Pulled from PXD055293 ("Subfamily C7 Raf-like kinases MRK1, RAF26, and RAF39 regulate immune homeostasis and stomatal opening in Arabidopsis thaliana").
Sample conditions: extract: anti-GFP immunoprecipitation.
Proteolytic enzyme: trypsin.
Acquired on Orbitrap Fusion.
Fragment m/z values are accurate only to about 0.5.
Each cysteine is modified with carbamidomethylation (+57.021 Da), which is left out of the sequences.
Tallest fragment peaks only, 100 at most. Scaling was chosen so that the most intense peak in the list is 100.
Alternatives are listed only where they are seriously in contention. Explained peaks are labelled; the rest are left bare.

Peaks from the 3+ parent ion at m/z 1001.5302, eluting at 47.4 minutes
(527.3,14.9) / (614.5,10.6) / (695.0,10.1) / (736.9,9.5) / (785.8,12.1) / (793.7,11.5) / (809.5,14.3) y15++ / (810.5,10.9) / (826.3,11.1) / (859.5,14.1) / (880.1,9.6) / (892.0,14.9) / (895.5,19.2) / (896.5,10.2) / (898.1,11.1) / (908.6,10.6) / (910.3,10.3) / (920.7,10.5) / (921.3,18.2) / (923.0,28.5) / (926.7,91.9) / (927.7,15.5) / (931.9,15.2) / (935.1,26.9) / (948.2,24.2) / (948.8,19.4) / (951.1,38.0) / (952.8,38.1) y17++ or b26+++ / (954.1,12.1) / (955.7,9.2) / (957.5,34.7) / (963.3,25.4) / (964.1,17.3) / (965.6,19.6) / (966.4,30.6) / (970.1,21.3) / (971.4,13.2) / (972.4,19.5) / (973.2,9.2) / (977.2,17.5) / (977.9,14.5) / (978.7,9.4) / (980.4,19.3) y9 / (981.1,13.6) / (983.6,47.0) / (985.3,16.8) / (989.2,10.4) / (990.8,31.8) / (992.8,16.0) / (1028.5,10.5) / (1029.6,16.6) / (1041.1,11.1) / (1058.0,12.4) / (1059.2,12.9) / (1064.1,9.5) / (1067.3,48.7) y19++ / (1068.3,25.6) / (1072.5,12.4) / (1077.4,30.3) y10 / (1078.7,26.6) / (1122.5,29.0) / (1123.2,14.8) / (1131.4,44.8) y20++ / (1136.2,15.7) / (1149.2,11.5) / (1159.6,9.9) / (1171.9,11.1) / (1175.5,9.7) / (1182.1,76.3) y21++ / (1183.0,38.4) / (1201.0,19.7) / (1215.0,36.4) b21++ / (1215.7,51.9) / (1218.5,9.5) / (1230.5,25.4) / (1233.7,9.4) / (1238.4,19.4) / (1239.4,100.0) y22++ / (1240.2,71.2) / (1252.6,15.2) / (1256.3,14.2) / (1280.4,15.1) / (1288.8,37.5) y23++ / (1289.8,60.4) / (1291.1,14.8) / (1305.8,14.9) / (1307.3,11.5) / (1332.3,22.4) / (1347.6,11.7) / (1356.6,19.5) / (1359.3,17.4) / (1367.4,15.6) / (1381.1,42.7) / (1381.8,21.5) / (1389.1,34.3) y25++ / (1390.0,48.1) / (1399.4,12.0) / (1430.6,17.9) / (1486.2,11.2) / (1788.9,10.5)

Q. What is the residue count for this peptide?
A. 27 residues in total.

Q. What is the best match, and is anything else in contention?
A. LLSLVDTKEVMRGPEEQPGYWVVTGAK - firm

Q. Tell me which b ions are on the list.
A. b21.

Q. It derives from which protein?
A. MACPF domain-containing protein NSL1 (NSL1, Q9SGN6), residues 560 to 586; number of other genes with the same peptide: 1.

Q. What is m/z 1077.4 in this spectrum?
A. m/z 1077.4 = y10; the last 10 residues (PGYWVVTGAK), charge 1+.

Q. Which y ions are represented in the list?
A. y9, y10, y15, y19, y20, y21, y22, y23 and y25.